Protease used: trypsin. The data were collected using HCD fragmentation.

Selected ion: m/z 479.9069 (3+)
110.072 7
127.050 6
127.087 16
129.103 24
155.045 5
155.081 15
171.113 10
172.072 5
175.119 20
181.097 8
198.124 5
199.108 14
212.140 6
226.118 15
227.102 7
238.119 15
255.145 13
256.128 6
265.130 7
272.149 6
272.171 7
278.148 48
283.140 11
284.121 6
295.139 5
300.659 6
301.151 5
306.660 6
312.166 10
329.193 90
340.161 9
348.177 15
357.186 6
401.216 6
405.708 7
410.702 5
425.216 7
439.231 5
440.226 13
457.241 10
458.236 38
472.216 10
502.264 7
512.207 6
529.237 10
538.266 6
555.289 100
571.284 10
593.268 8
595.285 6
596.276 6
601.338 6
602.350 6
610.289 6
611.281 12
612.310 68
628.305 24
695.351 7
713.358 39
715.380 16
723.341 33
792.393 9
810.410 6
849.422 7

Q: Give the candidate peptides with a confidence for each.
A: GNKGDVGPTGPEGPR
Match probability: 99%

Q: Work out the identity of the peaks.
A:
127.087,internal GP-28
155.045,b2-17
155.081,internal GP
171.113,internal PT-28
172.072,b2
175.119,y1
181.097,internal PT-18
199.108,internal PT
227.102,internal PE
238.119,internal GPT-18
255.145,y2-17
256.128,internal GPT
272.171,y2
278.148,y5^2+
283.140,b3-17
301.151,internal KGD
306.660,y6^2+
312.166,y3-17
329.193,y3
340.161,b4-17
348.177,y7-18^2+
357.186,b4
405.708,y8^2+
425.216,y9-18^2+
440.226,y4-18
458.236,y4
472.216,b5
538.266,y5-17
555.289,y5
571.284,b6
595.285,y6-17
610.289,b7-18
611.281,b7-17
612.310,y6
628.305,b7
695.351,y7-18
713.358,y7
792.393,y8-18
810.410,y8
849.422,y9-18

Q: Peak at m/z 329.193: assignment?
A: m/z 329.193, ion y3, the last 3 residues (GPR), charge 1+.

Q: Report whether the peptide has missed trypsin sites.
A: 1 left uncut: after K3.

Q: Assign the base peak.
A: The peak at m/z 555.289 comes from y5, that is, the last 5 residues (PEGPR), charge 1+.

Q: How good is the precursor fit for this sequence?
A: The calculated m/z equals 479.9075; accordingly, the error equals -1.3 ppm.